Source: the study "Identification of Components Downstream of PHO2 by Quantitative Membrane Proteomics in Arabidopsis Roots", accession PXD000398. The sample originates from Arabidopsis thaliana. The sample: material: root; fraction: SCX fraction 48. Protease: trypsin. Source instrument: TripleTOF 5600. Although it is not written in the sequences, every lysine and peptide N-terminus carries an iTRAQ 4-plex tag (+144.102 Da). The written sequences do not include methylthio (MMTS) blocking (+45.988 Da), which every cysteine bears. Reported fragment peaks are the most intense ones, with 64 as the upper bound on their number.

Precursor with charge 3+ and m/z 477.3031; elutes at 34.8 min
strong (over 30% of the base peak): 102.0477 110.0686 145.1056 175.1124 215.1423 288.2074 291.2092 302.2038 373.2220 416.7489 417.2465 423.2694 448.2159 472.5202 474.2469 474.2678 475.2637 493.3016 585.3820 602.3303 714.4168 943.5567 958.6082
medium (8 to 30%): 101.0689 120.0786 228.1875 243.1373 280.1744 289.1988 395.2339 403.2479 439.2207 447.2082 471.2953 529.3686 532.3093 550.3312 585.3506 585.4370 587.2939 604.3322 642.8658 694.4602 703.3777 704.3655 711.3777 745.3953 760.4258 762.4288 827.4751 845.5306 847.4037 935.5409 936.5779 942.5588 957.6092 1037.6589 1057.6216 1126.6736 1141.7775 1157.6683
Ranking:
1. KVSLELVPTR [good]
Modifications: only the fixed ones; Formula: C59[13C]6H116N16[15N]2O17; Monoisotopic mass: 1428.8908 Da; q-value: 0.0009; Neutral mass: 1428.887 Da; Order not shown by the fragments: K1-S3, P8-R10
Assignments: 302.2038 b3²⁺, 373.2220 y3, 423.2694 b5²⁺, 471.2953 precursor-H2O³⁺, 585.3820 y5, 714.4168 y6, 845.5306 b5, 958.6082 b6